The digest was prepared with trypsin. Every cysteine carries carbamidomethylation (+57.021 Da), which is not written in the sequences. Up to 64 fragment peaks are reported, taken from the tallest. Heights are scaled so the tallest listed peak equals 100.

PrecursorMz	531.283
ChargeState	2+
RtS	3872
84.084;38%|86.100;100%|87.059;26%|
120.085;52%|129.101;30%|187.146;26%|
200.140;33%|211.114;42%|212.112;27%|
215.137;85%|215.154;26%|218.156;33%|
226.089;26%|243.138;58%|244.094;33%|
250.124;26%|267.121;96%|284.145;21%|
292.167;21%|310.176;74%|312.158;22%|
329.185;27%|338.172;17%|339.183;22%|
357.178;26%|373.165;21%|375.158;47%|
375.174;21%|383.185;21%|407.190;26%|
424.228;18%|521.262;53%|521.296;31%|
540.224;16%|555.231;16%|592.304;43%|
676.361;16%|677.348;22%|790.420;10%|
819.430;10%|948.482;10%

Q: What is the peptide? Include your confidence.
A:
1. LENLAPNYK - 99%

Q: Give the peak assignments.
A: 129.101 is y1-18, 215.137 is a2, 243.138 is b2, 292.167 is y2-18, 310.176 is y2, 329.185 is a3, 357.178 is b3, 407.190 is y3-17, 521.262 is y4, 592.304 is y5, 819.430 is y7, 948.482 is y8

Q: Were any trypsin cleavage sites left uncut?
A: No site was missed.